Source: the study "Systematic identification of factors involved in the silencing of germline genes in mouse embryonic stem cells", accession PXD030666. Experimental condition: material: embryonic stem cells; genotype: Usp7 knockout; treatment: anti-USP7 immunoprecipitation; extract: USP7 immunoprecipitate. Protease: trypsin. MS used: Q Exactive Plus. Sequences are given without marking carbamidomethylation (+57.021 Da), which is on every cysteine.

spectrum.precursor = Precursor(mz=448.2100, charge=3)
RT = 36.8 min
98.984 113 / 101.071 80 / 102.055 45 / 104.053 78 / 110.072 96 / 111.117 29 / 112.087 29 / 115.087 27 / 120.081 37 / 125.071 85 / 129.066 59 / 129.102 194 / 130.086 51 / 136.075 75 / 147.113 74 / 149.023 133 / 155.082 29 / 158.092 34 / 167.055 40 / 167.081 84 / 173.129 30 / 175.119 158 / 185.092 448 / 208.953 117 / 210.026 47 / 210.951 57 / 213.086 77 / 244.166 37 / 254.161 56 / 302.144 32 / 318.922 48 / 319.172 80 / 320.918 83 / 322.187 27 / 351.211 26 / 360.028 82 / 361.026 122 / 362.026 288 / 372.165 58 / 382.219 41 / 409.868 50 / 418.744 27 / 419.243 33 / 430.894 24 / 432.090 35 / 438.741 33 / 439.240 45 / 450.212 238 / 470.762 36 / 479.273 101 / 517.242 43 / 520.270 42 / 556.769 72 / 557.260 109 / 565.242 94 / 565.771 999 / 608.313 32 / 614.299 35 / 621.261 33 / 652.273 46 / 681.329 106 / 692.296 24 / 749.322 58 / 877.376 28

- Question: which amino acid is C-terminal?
  Arginine, symbol R.

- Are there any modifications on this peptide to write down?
  None.

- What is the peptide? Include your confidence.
  DPPRQPSDMGSR (prob. 0.99)

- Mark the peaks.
  101.071 (imm Q), 104.053 (imm M), 112.087 (imm R-17), 158.092 (y(1)-17), 175.119 (y(1)), 185.092 (a(2)), 213.086 (b(2)), 254.161 (int. PR), 302.144 (y(3)-17), 319.172 (y(3)), 351.211 (int. PPR), 382.219 (int. PRQ), 409.868 (y(11)(3+)), 450.212 (y(4)), 479.273 (int. PPRQ), 517.242 (y(9)(2+)), 556.769 (y(10)-18(2+)), 557.260 (y(10)-17(2+)), 565.242 (y(5)), 565.771 (y(10)(2+)), 614.299 (y(11)(2+)), 652.273 (y(6)), 681.329 (int. PRQPSD), 749.322 (y(7)), 877.376 (y(8))